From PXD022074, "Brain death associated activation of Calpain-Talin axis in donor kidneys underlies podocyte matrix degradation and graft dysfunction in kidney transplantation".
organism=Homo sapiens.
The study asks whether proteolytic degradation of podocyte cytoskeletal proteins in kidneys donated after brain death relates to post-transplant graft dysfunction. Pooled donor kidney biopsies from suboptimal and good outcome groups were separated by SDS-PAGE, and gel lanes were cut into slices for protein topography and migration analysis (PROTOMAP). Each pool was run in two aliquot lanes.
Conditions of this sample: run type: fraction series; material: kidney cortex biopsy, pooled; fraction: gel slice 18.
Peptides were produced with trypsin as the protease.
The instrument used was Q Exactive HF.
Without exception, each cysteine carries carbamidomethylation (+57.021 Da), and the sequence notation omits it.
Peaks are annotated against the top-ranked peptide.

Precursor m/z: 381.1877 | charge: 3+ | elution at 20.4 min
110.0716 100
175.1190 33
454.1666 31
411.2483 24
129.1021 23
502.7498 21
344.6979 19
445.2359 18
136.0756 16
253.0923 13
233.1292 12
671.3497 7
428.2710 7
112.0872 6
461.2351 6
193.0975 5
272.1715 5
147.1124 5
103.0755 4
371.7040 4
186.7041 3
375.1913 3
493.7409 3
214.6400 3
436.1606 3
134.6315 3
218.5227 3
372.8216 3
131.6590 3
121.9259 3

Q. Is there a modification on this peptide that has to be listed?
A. No.

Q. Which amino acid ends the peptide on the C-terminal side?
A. R, that is, arginine.

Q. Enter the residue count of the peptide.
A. The peptide has 9 residues.

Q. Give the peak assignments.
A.
- immonium H, 110.0716
- immonium R-NH3, 112.0872
- immonium Y, 136.0756
- y1, 175.1190
- y3 2+, 214.6400
- b2, 253.0923
- y5 2+, 344.6979
- y3-NH3, 411.2483
- y3, 428.2710
- b4-H2O, 436.1606
- y7 2+, 445.2359
- b4, 454.1666
- y8-H2O 2+, 493.7409
- y8 2+, 502.7498

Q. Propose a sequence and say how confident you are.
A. HDSNPYPRR
Confidence in the match: 98%
Next best: n/a

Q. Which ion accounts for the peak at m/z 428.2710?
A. That peak, m/z 428.2710, is y3: the last 3 residues (PRR), charge 1+.

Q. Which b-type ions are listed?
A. b2 and b4.

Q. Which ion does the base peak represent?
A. The identity of the m/z 110.0716 peak is immonium H: the immonium ion of histidine.

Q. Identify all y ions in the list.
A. y1, y3, y5, y7 and y8.